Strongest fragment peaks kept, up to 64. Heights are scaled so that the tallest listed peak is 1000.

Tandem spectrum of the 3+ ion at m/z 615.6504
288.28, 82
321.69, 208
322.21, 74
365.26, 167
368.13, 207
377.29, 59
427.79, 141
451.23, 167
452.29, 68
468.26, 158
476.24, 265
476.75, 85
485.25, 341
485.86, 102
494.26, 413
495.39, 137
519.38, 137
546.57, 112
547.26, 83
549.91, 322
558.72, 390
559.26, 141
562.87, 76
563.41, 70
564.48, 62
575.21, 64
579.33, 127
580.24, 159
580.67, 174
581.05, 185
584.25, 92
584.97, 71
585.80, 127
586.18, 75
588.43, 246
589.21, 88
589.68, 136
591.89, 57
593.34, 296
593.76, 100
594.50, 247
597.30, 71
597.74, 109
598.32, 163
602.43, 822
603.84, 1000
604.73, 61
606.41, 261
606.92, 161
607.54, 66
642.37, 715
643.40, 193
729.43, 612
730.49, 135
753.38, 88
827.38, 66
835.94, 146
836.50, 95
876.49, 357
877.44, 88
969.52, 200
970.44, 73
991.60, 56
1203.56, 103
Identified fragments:
288.28 y(2)
642.37 y(5)
321.69 y(5) 2+
729.43 y(6)
365.26 y(6) 2+
876.49 y(7)
991.60 y(8)
547.26 y(9) 2+
519.38 b(2)
606.41 b(3)
753.38 b(4)
377.29 b(4) 2+
969.52 b(6)
485.25 b(6) 2+
558.72 b(7) 2+
1203.56 b(8)
602.43 b(8) 2+
835.94 b(12) 2+
588.43 b(3)-H2O
476.24 b(6)-H2O 2+
549.91 b(7)-H2O 2+
593.34 b(8)-H2O 2+
643.40 y(5) M+1
730.49 y(6) M+1
877.44 y(7) M+1
970.44 b(6) M+1
Suggested sequence: [TMTpro]-TLSM[Oxidation]TDFSPEQIR
Confidence in the match: high, 99%
Other candidates: nothing close
Mods: a TMTpro tag on the N-terminus and oxidation on M4 | Calculated mass: 1843.9311 Da | Precursor mass error: -0.9 ppm | Organism: Streptomyces formicae | Residues whose order the peaks leave open: T1-L2, P9-Q11

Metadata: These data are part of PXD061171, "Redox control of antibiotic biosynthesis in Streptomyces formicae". The sample material stems from Streptomyces formicae. Sample conditions: material: whole-cell biomass; medium: SFM agar; time: 5 days growth. Digestion of the proteins employed trypsin. Acquired on Orbitrap Eclipse with CID. Fragment tolerance: 0.5 m/z.